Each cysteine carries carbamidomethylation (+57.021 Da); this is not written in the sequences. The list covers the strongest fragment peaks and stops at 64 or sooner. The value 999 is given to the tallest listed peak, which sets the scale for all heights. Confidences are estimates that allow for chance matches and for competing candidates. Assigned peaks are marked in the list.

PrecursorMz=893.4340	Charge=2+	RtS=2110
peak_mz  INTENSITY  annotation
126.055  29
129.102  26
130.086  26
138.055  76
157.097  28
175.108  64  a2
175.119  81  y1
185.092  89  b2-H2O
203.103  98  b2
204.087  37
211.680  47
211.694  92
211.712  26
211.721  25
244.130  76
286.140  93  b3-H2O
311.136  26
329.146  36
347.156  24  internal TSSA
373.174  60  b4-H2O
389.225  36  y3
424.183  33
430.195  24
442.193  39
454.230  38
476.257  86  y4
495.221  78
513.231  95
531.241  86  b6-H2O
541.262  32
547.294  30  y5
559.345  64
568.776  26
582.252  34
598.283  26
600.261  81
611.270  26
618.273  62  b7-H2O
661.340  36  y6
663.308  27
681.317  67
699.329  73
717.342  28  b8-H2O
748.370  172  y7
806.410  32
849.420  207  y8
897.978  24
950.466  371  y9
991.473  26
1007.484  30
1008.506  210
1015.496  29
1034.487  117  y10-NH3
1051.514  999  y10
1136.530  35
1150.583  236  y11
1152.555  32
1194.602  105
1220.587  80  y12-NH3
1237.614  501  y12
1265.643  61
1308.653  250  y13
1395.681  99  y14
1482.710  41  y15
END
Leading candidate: TTTSSASVTTTSNASGR[Deamidated]R
Match probability: 0.99
Mods: citrullination on R17
Monoisotopic mass: 1784.8500 Da
Bond coverage: 15 of 17
Source protein: Keratin, type I cytoskeletal 13 (KRT13, P13646)
Taxon: Homo sapiens
Order not shown by the fragments: G16-R17

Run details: Sample from Homo sapiens. The experiment used HCD for fragmentation.